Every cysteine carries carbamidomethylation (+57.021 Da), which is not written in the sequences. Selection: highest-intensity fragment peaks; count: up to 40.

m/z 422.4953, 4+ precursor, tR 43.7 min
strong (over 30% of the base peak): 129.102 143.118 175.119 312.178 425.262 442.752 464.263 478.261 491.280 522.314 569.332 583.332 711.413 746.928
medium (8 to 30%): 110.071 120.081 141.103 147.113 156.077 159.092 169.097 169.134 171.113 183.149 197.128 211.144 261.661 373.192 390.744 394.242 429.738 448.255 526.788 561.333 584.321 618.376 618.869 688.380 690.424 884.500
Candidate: PPAWYARLPLPLHR 99%
Elemental formula: C82H123N23O16
Share of listed intensity explained: 54%
Bond coverage: 9 of 13
Precursor neutral mass: 1685.952 Da
Order not shown by the fragments: Y5-L8
Peak identities: 175.119: y1 +R; 312.178: y2 +H; 425.262: y3 +L; 522.314: y4 +P; 261.661: y4^2; 618.376: y10^2; 711.413: y11^2 +W; 746.928: y12^2 +A; 478.261: b8^2; 526.788: b9^2 +P; 583.332: b10^2 +L; 141.103: PA-CO internal; 169.097: PA internal; 183.149: LP-CO internal; 211.144: LP internal; 110.071: H immonium; 159.092: W immonium

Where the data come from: Sample details: run type: standard. Fragmentation: HCD. Origin: chemical peptide synthesis.